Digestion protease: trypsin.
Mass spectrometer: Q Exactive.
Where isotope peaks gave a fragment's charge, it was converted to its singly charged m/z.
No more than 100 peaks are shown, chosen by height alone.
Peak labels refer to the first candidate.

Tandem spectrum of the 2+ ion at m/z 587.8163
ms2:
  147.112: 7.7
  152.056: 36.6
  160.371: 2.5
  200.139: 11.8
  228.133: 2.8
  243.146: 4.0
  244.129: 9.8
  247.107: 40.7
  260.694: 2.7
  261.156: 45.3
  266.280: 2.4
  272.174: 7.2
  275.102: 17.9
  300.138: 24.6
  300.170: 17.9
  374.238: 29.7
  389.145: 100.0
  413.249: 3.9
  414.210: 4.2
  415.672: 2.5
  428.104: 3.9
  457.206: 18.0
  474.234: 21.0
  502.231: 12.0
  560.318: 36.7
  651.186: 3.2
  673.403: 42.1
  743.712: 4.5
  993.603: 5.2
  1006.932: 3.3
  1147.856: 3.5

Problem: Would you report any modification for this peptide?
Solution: Affirmative: cyclisation to pyroglutamate on the N-terminus.

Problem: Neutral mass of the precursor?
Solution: 1173.618 Da, the result of (m/z minus 1.00728) times 2.

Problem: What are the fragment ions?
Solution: 147.112 is y1 +K; 261.156 is y2 +N; 374.238 is y3 +L; 560.318 is y4 +W; 673.403 is y5 +I; 275.102 is b2 +[Gln->pyro-Glu]-QY; 389.145 is b3 +N; 502.231 is b4 +I; 243.146 is y2-H2O; 244.129 is y2-NH3; 247.107 is a2; 474.234 is a4; 200.139 is NI-CO internal; 228.133 is NI internal; 272.174 is IW-CO internal; 300.170 is IW internal; 414.210 is WLN internal

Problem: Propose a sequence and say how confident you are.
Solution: [Gln->pyro-Glu]-QYNIIWLNK
Match confidence: confident, 99%
Competing matches: none